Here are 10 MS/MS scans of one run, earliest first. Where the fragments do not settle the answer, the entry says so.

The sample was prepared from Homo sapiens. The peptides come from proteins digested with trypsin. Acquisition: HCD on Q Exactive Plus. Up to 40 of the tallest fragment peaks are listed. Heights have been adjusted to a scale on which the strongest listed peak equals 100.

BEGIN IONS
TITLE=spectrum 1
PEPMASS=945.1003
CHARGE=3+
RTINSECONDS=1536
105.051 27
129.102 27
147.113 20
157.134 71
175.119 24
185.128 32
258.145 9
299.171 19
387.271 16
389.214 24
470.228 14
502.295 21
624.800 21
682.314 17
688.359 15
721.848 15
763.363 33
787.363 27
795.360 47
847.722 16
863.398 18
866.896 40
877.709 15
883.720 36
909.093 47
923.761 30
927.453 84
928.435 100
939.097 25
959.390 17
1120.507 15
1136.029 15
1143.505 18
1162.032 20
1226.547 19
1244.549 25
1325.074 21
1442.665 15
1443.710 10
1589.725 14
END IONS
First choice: AIN(deam)SC(cam)HTSSLATPEDKEQAQQM(ox)NQK
Probability: 0.35
Ion assignments:
y1-H2O	129.102
y1	147.113
a2	157.134
b2	185.128
y2-NH3	258.145
y3	389.214
y10²⁺	624.800
y11²⁺	682.314
y13-CH4SO²⁺	763.363
y13²⁺	795.360
y7	863.398
y23³⁺	883.720
precursor-CH4SO³⁺	923.761
precursor-H2O³⁺	939.097
b9	959.390
y9	1120.507
b11	1143.505
b12-H2O	1226.547
b12	1244.549
y23²⁺	1325.074
y13	1589.725

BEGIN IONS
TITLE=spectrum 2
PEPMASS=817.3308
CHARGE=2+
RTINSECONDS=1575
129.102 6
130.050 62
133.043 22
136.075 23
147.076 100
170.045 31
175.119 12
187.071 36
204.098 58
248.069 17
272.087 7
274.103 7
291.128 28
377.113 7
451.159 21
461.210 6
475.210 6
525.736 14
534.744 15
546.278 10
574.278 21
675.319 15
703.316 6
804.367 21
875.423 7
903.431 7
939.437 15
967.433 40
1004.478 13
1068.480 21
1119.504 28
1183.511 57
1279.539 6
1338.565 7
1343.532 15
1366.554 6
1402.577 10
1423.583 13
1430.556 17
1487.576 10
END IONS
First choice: RGNM(ox)VT(fo)TYTDC(cam)SGQ
Probability: 0.55
Other possibilities: RGNM(ox)VTT(fo)YTDC(cam)SGQ [0.35]
Localization is not certain.
Organism: Homo sapiens
Ion assignments (best match):
y1-NH3	130.050
imm C(cam)	133.043
imm Y	136.075
y1	147.076
y2-NH3	187.071
y2	204.098
int(C(cam)S)	248.069
y3-NH3	274.103
y3	291.128
int(TDC(cam))	377.113
y4	451.159
b4	475.210
b9-H2O²⁺	525.736
b9²⁺	534.744
a5	546.278
b5	574.278
b6	703.316
b7	804.367
b8-CH4SO	903.431
a8	939.437
b8	967.433
b9-CH4SO	1004.478
b9	1068.480
b10-CH4SO	1119.504
b10	1183.511
b11-CH4SO	1279.539
b11	1343.532
a12	1402.577
b13-CH4SO	1423.583
b12	1430.556
b13	1487.576

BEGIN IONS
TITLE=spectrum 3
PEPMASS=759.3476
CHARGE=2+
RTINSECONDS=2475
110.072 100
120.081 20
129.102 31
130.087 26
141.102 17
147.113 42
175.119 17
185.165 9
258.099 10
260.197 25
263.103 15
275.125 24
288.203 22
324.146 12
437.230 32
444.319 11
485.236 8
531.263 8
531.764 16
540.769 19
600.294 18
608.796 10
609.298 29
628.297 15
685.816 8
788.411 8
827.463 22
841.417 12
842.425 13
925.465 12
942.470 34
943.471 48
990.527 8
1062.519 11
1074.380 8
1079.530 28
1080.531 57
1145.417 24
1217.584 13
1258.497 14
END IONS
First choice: FDTNS(fo)HNDDALLK
Probability: 0.60
Other possibilities: FDT(fo)NSHNDDALLK [0.25]
Localization is not certain.
Organism: Homo sapiens
Ion assignments (best match):
imm H	110.072
imm F	120.081
y1-H2O	129.102
y1-NH3	130.087
y1	147.113
y2	260.197
b2	263.103
y4	444.319
y11²⁺	628.297
y12²⁺	685.816
y7	788.411
y8	925.465
b9	1074.380
b10	1145.417
b11	1258.497

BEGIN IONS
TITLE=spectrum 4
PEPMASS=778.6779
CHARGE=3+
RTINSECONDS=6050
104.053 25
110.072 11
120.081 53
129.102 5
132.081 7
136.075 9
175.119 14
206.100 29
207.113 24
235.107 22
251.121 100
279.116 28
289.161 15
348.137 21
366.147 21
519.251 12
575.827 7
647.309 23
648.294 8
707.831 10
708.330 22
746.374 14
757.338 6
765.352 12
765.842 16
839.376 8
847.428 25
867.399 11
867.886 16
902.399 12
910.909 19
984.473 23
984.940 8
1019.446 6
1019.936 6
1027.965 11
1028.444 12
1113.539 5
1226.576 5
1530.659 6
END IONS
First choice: MFSFSGFDSTN(deam)QHTVQTENR
Probability: 0.35
Other possibilities: MFSFSGFDSTNQ(deam)HTVQTENR [0.30]; MFSFSGFDSTNQHTVQTENR as its M+1 isotope [0.25]
Organism: Homo sapiens
Ion assignments (best match):
imm M	104.053
imm H	110.072
imm F	120.081
y1	175.119
int(FS-CO)	207.113
int(FS)	235.107
a2	251.121
b2	279.116
y2	289.161
b3-H2O	348.137
b3	366.147
y4	519.251
y5	647.309
y12²⁺	708.330
y6	746.374
y13-NH3²⁺	757.338
y13²⁺	765.842
y14²⁺	839.376
y7	847.428
y15²⁺	867.886
y16-H2O²⁺	902.399
y8	984.473
y17²⁺	984.940
y18-H2O²⁺	1019.446
y18-NH3²⁺	1019.936
y18²⁺	1028.444
y13	1530.659

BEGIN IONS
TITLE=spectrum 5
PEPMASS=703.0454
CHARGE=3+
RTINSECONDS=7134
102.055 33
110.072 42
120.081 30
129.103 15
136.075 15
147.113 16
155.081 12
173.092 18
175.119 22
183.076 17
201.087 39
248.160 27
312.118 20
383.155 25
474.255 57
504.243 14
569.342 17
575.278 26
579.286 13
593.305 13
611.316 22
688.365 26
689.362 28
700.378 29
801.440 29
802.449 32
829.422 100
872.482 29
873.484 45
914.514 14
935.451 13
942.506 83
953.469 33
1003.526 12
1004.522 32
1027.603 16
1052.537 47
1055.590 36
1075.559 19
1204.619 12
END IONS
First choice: RLLEGMELIVS(fo)QVHPETK
Probability: 0.85
Molecular formula: C92H155N25O29S
Organism: Homo sapiens
Ion assignments:
imm E	102.055
imm H	110.072
y1-H2O	129.103
y1	147.113
y2	248.160
y4	474.255
b5	569.342
y5-H2O	593.305
y5	611.316
b6	700.378
b7	829.422
a8	914.514
y8-H2O	935.451
b8	942.506
y8	953.469
y9	1052.537
b9	1055.590

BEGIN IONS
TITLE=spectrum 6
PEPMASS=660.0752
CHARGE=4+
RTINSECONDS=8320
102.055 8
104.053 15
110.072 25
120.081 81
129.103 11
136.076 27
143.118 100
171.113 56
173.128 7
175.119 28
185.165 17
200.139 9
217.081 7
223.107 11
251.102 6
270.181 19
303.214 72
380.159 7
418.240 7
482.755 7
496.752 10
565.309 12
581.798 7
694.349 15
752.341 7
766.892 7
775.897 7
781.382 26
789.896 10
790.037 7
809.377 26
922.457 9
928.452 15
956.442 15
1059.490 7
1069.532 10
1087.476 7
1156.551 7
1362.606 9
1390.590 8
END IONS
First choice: AVVLSHYIHNLS(fo)SEMFSEFDKR
Probability: 0.40
Other possibilities: AVVLSHYIHNLSS(fo)EMFSEFDKR [0.40]
Localization is not certain.
Organism: Homo sapiens
Ion assignments (best match):
imm E	102.055
imm M	104.053
imm H	110.072
imm F	120.081
imm Y	136.076
a2	143.118
b2	171.113
y1	175.119
int(SE)	217.081
b3	270.181
y2	303.214
y3	418.240
y4	565.309
y5	694.349
y12²⁺	752.341
y6	781.382
b14²⁺	789.896
y19³⁺	790.037
y7	928.452
y8	1059.490
y11	1390.590

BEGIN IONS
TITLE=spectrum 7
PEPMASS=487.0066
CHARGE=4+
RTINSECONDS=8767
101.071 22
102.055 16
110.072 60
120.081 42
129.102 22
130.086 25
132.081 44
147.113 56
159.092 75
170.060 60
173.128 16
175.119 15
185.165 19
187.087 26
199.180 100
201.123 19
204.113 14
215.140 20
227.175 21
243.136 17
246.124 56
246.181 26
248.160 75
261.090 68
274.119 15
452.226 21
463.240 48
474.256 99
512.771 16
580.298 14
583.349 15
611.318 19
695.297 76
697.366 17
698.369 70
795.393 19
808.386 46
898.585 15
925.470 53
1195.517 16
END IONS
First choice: LLEGMELIVSQVHPETK with a sodium ion in place of a proton (+21.982 Da); the site is not settled
Probability: 0.90
Organism: Homo sapiens
Ion assignments:
imm Q	101.071
imm E	102.055
imm H	110.072
y1-H2O	129.102
y1-NH3	130.086
y1	147.113
a2	199.180
int(LE-CO)	215.140
b2	227.175
int(LE)	243.136
y2	248.160
int(SQVH)	452.226
y8²⁺	463.240
y4	474.256
y9²⁺	512.771
y5	611.318
b6	695.297
y14²⁺	795.393
b7	808.386
y8	925.470

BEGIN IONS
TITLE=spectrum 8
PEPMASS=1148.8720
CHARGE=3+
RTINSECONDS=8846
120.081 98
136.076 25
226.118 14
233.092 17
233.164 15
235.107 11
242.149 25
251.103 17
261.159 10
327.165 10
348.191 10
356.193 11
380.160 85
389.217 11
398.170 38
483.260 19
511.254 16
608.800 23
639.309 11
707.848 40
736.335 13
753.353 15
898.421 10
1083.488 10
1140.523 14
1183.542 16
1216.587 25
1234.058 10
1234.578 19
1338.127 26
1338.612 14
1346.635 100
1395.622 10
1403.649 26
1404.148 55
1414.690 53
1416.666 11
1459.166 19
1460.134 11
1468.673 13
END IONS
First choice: YSFLQNPQTSLC(cam)FS(fo)ESIPTPSNREETQQK
Probability: 0.20
Other possibilities: YSFLQNPQTSLC(cam)FSES(fo)IPTPSNREETQQK [0.20]
Localization is not certain.
Ion assignments (best match):
imm F	120.081
imm Y	136.076
int(PQ)	226.118
b2-H2O	233.092
int(FL-CO)	233.164
int(SF)	235.107
int(LQ)	242.149
b2	251.103
int(FL)	261.159
int(PQT)	327.165
int(SFL)	348.191
int(LQN)	356.193
b3-H2O	380.160
int(FLQ)	389.217
b3	398.170
a4	483.260
b4	511.254
y10²⁺	608.800
b5	639.309
y12²⁺	707.848
b6-NH3	736.335
b6	753.353
y18²⁺	1083.488
y20²⁺	1183.542
y10	1216.587
y21²⁺	1234.058
y23-NH3²⁺	1338.127
y23²⁺	1346.635
y24²⁺	1403.649
y24²⁺ isotope	1404.148
y12	1414.690
y25-NH3²⁺	1459.166

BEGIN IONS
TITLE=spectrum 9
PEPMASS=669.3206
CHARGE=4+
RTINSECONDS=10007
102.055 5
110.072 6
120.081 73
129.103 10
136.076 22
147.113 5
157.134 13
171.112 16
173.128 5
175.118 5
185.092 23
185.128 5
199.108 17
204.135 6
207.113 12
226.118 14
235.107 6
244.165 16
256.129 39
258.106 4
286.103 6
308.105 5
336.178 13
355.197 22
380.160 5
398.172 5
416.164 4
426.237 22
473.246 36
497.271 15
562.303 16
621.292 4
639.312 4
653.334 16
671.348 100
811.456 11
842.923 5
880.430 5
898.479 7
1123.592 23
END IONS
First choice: YSFLQNPQTSLC(cam)FSESIPTPSNR as its M+1 isotope
Probability: 0.55
Ion assignments:
imm E	102.055
imm F	120.081
imm Y	136.076
int(PT-CO)	171.112
y1	175.118
int(PS)	185.092
int(PT)	199.108
int(SF-CO)	207.113
int(PQ)	226.118
int(SF)	235.107
int(C(cam)F)	308.105
y6²⁺	336.178
b3-H2O	380.160
b3	398.172
y4	473.246
b5	639.312
y6-H2O	653.334
y6	671.348

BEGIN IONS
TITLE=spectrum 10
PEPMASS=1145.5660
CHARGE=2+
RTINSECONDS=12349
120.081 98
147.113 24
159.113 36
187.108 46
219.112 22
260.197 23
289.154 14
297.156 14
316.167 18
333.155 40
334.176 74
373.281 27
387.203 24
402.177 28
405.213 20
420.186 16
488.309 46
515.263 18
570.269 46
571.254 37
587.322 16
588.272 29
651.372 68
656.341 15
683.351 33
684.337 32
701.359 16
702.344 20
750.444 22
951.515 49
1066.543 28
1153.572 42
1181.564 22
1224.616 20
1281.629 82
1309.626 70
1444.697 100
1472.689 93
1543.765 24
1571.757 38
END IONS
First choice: SVFANSLVYGAS(fo)DSNVYDLLK
Probability: 0.35
Ion assignments:
imm F	120.081
y1	147.113
a2	159.113
b2	187.108
int(FA)	219.112
y2	260.197
b3-H2O	316.167
int(FAN)	333.155
b3	334.176
y3	373.281
b4-H2O	387.203
b4	405.213
int(FANS)	420.186
y4	488.309
b6-H2O	588.272
y5	651.372
b7-H2O	701.359
b7-NH3	702.344
y6	750.444
y8	951.515
y9	1066.543
y10	1181.564
y12	1309.626
y13	1472.689
y14	1571.757